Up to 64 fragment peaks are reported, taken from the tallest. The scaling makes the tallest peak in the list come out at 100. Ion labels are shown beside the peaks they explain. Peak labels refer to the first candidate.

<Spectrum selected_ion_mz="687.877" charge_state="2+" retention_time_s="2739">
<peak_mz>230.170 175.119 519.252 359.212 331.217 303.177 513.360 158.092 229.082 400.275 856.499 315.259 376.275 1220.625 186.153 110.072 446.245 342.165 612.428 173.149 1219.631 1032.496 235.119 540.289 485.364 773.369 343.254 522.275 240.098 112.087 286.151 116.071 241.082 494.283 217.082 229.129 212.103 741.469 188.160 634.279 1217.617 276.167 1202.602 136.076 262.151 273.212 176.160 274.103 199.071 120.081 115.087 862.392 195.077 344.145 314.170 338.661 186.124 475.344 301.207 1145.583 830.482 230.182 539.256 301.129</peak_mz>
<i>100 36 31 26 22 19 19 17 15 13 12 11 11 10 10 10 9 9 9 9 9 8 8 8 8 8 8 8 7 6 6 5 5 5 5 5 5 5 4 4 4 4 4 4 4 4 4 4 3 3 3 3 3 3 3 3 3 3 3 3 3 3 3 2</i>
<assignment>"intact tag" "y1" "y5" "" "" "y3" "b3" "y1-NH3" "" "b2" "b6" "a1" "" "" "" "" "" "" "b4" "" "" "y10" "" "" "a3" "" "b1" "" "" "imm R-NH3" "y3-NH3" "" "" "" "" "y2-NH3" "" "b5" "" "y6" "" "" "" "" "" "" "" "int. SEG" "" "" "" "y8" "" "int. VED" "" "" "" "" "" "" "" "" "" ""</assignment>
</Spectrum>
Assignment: (tmt)-LGLVEDSEGAR (confident)
Modified residues: a TMT 6/10/11-plex tag on the N-terminus | Calculated monoisotopic mass: 1373.7353 Da | Share of listed intensity explained: 54% | Bond coverage: 8 of 10 | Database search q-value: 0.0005 | Measured neutral mass: 1373.739 Da | Residues whose order the peaks leave open: S7-E8, G9-A10

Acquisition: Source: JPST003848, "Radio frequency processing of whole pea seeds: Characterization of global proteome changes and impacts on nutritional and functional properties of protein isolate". Origin (species): Lathyrus oleraceus subsp. oleraceus. The digesting enzyme was trypsin. Spectra were recorded on Q Exactive using HCD fragmentation.